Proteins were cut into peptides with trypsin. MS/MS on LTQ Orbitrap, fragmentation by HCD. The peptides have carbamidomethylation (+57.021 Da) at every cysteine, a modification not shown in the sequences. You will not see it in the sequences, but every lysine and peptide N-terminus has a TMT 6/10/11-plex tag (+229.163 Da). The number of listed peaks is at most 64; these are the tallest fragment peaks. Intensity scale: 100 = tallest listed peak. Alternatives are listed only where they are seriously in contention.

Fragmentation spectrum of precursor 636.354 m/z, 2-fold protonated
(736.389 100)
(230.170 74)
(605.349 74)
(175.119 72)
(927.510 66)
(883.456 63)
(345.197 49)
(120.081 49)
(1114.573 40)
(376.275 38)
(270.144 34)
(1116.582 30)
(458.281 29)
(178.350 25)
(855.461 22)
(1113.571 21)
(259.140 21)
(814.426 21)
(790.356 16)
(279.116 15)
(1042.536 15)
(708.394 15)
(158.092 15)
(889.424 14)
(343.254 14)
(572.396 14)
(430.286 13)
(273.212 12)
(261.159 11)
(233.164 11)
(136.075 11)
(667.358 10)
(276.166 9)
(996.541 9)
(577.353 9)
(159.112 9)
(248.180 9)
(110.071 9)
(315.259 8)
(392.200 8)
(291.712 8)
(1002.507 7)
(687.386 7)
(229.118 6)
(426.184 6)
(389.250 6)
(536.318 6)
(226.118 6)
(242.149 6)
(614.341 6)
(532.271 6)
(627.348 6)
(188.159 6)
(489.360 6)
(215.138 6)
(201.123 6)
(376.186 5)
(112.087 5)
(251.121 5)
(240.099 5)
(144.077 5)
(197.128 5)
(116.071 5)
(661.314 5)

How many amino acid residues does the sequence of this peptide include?
Number of residues: 8.

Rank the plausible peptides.
DIFMFITR (very strong, 99%)

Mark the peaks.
{"175.119": "y1", "276.166": "y2", "389.250": "y3", "536.318": "y4", "667.358": "y5", "814.426": "y6", "927.510": "y7", "345.197": "b1", "458.281": "b2", "605.349": "b3", "736.389": "b4", "883.456": "b5", "996.541": "b6", "158.092": "y1-NH3", "259.140": "y2-NH3", "430.286": "a2", "577.353": "a3", "708.394": "a4", "855.461": "a5", "627.348": "p-H2O^2+", "197.128": "int IT-H2O", "215.138": "int IT", "233.164": "int IF-CO", "251.121": "int FM-CO", "261.159": "int IF", "279.116": "int FM", "392.200": "int IFM", "426.184": "int FMF", "112.087": "immonium R-NH3", "120.081": "immonium F", "230.170": "intact tag"}

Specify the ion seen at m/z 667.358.
Peak at m/z 667.358, assigned y5: the last 5 residues (MFITR), charge 1+.